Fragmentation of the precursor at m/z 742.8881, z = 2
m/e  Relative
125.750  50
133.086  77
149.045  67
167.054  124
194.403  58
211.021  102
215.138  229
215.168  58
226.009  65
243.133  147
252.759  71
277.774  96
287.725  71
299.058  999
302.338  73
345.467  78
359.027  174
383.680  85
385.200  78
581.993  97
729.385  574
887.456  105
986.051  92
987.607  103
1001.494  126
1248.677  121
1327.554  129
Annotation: 729.385: y6, 887.456: y8 +SA, 1001.494: y9 +N, 243.133: b2 +EL, 215.138: a2
ID: ELLQNSAPELTNR
Probability: 0.90
Other possibilities: none in contention
Modifications: none
Molecular formula: C62H105N19O23
Precursor mass error: -1.0 ppm
Backbone bonds with an ion: 4 of 12
Observed mass: 1483.762 Da
Order not shown by the fragments: E1-L2, L3-Q4, S6-A7, P8-R13

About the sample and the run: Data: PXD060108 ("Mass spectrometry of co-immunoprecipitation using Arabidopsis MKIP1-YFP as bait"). Species sampled: Arabidopsis thaliana. Recorded for this sample: strain: Col-0; extract: anti-YFP co-immunoprecipitate. The digesting enzyme was trypsin. The mass spectrometer was Q Exactive. The peak lists were processed by MaxQuant, which moves fragments of known charge to their 1+ m/z.